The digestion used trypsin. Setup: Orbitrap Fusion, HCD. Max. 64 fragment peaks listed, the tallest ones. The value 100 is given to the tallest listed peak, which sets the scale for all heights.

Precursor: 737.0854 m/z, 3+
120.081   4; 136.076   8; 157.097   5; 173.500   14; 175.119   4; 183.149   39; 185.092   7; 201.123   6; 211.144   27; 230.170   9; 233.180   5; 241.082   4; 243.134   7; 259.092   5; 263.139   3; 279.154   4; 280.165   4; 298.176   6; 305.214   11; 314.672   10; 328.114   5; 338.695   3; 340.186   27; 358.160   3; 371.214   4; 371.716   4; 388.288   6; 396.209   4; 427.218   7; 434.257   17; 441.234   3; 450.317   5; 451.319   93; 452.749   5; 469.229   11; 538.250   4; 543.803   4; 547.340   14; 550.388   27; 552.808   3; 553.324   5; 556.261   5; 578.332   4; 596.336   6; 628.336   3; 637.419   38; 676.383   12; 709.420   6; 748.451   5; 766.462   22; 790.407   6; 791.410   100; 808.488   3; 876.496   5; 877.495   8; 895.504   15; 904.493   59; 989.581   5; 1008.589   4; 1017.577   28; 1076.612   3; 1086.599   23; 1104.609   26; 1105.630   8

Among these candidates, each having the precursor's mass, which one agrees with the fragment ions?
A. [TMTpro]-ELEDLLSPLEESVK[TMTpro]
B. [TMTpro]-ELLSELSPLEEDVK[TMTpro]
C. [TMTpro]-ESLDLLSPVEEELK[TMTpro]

A; [TMTpro]-ELEDLLSPLEESVK[TMTpro]. Match counts for b and y ions: 14 for A, 7 for B and 2 for C.

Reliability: 0.99
Explained peaks:
| m/z | ion |
|---|---|
| 157.10 | int(SP-CO) |
| 183.15 | int(PL-CO) |
| 185.09 | int(SP) |
| 201.12 | int(LS) |
| 211.14 | int(PL) |
| 241.08 | int(EE-H2O) |
| 243.13 | int(LE) |
| 259.09 | int(EE) |
| 280.17 | int(LSP-H2O) |
| 298.18 | int(LSP) |
| 305.21 | whole tag |
| 340.19 | int(PLE) |
| 358.16 | int(LED) |
| 427.22 | int(SPLE) |
| 434.26 | b1+ |
| 451.32 | y1+ |
| 469.23 | int(PLEE) |
| 547.34 | b2+ |
| 550.39 | y2+ |
| 553.32 | y7++ |
| 556.26 | int(PLEES) |
| 637.42 | y3+ |
| 676.38 | b3+ |
| 748.45 | y4-H2O+ |
| 766.46 | y4+ |
| 791.41 | b4+ |
| 876.50 | a5+ |
| 877.50 | y5-H2O+ |
| 895.50 | y5+ |
| 904.49 | b5+ |
| 989.58 | a6+ |
| 1008.59 | y6+ |
| 1017.58 | b6+ |
| 1076.61 | a7+ |
| 1086.60 | b7-H2O+ |
| 1104.61 | b7+ |